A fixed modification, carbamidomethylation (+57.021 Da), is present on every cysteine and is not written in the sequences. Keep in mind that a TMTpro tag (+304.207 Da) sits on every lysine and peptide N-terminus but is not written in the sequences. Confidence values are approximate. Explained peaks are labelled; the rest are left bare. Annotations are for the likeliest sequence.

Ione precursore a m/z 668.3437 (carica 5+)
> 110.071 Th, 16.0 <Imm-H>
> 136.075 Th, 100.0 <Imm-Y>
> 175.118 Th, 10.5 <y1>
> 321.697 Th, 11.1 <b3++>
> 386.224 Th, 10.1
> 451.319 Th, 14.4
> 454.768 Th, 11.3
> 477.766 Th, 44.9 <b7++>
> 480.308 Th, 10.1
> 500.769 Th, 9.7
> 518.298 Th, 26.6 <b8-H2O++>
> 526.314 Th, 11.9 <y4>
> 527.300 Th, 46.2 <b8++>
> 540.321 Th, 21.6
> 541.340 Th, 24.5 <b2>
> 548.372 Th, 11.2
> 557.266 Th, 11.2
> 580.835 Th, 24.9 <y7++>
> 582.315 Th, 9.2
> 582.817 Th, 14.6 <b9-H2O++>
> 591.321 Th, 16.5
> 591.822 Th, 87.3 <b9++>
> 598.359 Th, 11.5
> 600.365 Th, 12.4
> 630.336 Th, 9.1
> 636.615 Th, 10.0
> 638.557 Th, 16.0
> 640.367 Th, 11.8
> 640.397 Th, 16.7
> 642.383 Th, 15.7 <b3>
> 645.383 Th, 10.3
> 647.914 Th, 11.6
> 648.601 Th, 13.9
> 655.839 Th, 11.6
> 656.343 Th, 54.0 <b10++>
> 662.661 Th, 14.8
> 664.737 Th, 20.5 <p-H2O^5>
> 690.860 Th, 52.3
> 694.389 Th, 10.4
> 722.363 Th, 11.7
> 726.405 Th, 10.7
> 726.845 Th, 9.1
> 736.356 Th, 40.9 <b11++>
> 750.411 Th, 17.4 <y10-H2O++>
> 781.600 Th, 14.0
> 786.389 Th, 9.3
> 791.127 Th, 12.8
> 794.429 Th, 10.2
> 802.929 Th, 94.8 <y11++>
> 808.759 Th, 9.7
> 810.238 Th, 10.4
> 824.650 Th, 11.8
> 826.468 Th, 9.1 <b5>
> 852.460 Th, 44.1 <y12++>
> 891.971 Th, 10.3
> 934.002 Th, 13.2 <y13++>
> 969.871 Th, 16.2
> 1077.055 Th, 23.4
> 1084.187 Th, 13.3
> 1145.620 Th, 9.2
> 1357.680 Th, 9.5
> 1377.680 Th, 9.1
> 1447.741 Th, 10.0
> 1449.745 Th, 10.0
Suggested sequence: VHTPSGAVEECYVSELDSDKHTIR
Reliability: high
Runners-up: none found
Formula: C131[13C]14H231N35[15N]4O48S; Error: -2.5 ppm; Share of listed intensity explained: 57%; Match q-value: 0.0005; Source protein: Filamin-C (FLNC, Q14315); Precursor neutral mass: 3336.682 Da; Residues the ladder does not order: V1-H2, P4-S5, G6-A7, S14-D17, S18-K20, H21-I23

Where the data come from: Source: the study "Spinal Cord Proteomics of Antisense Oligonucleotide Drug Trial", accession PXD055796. Species: Homo sapiens. Sample details: run type: fraction series; material: spinal cord tissue; extract: high-pH reversed-phase peptide fraction; fraction: 60. Digestion enzyme: trypsin. Fragmentation was carried out by HCD, with Orbitrap Astral as the instrument.